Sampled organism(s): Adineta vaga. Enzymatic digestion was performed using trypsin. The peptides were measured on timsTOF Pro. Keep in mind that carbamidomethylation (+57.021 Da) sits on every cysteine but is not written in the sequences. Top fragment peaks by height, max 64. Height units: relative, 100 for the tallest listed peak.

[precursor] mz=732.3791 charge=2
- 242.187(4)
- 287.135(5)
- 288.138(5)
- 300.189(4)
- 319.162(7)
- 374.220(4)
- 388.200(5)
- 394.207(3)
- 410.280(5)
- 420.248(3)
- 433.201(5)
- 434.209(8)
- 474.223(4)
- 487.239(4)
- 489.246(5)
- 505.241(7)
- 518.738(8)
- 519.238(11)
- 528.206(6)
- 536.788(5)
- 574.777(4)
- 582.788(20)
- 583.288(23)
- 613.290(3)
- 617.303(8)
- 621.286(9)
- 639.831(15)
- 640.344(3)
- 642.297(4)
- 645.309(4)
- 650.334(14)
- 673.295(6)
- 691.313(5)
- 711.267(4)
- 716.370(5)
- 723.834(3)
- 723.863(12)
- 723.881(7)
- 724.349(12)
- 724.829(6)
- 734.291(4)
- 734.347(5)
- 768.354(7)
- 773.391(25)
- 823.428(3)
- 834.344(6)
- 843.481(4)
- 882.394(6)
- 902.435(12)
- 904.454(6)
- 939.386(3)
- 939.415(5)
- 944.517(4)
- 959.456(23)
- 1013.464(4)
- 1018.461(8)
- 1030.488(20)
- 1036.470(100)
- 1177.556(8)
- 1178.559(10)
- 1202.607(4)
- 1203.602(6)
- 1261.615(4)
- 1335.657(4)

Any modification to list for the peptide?
The answer is no.

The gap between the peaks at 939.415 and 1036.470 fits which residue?
The residue mass of proline (P) is 97.053, which matches the gap of 97.055.

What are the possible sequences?
SVLKPGNFTSNDGK
Match confidence: 0.99
Other contenders: none

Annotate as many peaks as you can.
300.189 (b3); 319.162 (y3); 410.280 (b4-H2O); 433.201 (y4); 518.738 (y10^2+); 582.788 (y11^2+); 583.288 (y11^2+ isotope); 621.286 (y6); 723.863 (precursor-NH3^2+); 768.354 (y7); 843.481 (b8); 882.394 (y8); 939.415 (y9); 944.517 (b9); 1018.461 (y10-H2O); 1036.470 (y10)

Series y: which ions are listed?
y3, y4, y6, y7, y8, y9, y10 and y11.

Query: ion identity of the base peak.
That peak, m/z 1036.470, is y10: the last 10 residues (PGNFTSNDGK), charge 1+.

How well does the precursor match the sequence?
Calculated m/z 732.3781 implies an error of +1.4 ppm.